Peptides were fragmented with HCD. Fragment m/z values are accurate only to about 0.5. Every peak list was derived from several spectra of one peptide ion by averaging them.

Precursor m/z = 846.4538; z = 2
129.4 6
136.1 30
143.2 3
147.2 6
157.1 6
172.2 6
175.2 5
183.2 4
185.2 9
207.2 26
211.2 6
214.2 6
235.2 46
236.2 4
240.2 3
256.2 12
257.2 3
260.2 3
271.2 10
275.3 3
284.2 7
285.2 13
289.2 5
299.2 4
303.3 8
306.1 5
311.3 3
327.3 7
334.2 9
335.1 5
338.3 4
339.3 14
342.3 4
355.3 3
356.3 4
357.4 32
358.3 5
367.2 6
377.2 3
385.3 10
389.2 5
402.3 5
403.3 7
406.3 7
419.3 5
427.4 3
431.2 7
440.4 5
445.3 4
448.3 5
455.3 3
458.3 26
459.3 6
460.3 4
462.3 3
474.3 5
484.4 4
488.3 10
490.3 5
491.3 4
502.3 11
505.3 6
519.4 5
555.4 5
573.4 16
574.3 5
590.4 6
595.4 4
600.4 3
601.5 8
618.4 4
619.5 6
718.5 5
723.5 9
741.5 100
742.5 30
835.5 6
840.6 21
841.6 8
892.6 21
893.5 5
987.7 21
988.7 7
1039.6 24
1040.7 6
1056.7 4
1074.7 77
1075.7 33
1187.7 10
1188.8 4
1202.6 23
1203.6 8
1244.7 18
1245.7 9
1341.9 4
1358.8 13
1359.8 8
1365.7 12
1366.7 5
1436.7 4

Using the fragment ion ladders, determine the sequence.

With m/z 846.4538 and charge 2+, the precursor has a neutral mass of 1690.893 Da.

y-ion series, C-terminus onward, starting at 19.018 (water plus a proton):
y1 147.2: +128.2 = K/Q
y2 260.2: +113.0 = L/I
y3 357.4: +97.2 = P
y4 458.3: +100.9 = T
y5 573.4: +115.1 = D
y7 741.5: +168.1 = a gap, perhaps A + P
y8 840.6: +99.1 = V
y9 987.7: +147.1 = F
y10 1074.7: +87.0 = S
y11 1187.7: +113.0 = L/I
y12 1244.7: +57.0 = G
y13 1358.8: +114.1 = N
Last y -> MH+ (whole peptide): 333.1 = a gap, perhaps F + W, or M(+15.99) + W

With a proton (1.007) as the starting point, the b ladder from the N-terminus reads:
b? 235.2: +234.2 = a gap that this step does not resolve
b? 334.2: +99.0 = V
b? 448.3: +114.1 = N
b? 505.3: +57.0 = G
b? 618.4: +113.1 = L/I

From these steps alone: [234.2]VNGLSFV[168.1]DTPL(K/Q). Mass does not tell L from I, so L stands for either.

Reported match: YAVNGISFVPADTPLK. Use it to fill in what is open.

The gap of 234.2 is YA, calculated 234.100.
The gap of 168.1 is PA, calculated 168.090.
Whole peptide: calculated 1690.893 Da, measured 1690.893.

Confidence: 99%
Fragment matches:
147.2  y1
207.2  a2
235.2  b2
260.2  y2
334.2  b3
339.3  y3-H2O
357.4  y3
358.3  y3 iso1
431.2  b4-NH3
440.4  y4-H2O
448.3  b4
458.3  y4
459.3  y4 iso1
488.3  b5-NH3
505.3  b5
555.4  y5-H2O
573.4  y5
574.3  y5 iso1
590.4  a6
600.4  b6-H2O
601.5  b6-NH3
618.4  b6
723.5  y7-H2O
741.5  y7
742.5  y7 iso1
835.5  b8-NH3
840.6  y8
841.6  y8 iso1
987.7  y9
988.7  y9 iso1
1056.7  y10-H2O
1074.7  y10
1075.7  y10 iso1
1187.7  y11
1188.8  y11 iso1
1244.7  y12
1245.7  y12 iso1
1341.9  y13-NH3
1358.8  y13
1359.8  y13 iso1